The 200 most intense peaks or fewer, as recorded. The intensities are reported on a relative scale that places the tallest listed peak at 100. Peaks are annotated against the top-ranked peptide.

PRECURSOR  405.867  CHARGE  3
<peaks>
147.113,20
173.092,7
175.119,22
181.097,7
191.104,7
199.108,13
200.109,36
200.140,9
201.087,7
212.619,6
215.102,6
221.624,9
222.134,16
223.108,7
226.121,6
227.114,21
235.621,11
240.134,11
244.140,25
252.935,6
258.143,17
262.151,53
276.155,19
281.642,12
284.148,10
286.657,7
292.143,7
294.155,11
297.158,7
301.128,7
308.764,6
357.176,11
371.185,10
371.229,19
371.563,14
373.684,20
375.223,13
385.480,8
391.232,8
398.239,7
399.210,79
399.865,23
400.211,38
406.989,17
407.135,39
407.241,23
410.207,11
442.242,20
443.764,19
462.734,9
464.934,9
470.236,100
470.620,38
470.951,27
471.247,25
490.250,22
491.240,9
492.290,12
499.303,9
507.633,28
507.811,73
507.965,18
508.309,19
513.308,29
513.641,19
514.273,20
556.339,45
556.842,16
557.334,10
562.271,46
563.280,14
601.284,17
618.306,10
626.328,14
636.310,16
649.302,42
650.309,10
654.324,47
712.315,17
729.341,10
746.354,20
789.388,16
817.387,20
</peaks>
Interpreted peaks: 175.119 -> y1; 262.151 -> y2; 399.210 -> y3; 200.109 -> y3²⁺; 562.271 -> y4; 281.642 -> y4²⁺; 649.302 -> y5; 746.354 -> y6; 373.684 -> y6²⁺; 244.140 -> b2; 470.236 -> b4; 235.621 -> b4²⁺; 284.148 -> b5²⁺; 654.324 -> b6; 817.387 -> b7; 191.104 -> y3-H2O²⁺; 729.341 -> y6-NH3; 227.114 -> b2-NH3; 636.310 -> b6-H2O; 442.242 -> a4; 626.328 -> a6; 789.388 -> a7; 399.865 -> precursor-H2O³⁺; 301.128 -> int. YH; 400.211 -> y3 isotope; 563.280 -> y4 isotope; 650.309 -> y5 isotope
Candidate: SRPEPSYHSR, 99%
Modifications: none
Theoretical neutral mass: 1214.5792 Da
Share of listed intensity explained: 46%
Bond coverage: 7 of 9
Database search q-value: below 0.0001

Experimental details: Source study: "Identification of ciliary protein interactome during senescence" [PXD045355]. Source organism: Homo sapiens. Conditions of this sample: strain: RPTEC/TERT1; material: renal proximal tubular epithelial cells; genotype: APEX2 only; extract: streptavidin enrichment of biotinylated proteins. Digest: trypsin. MS used: Q Exactive.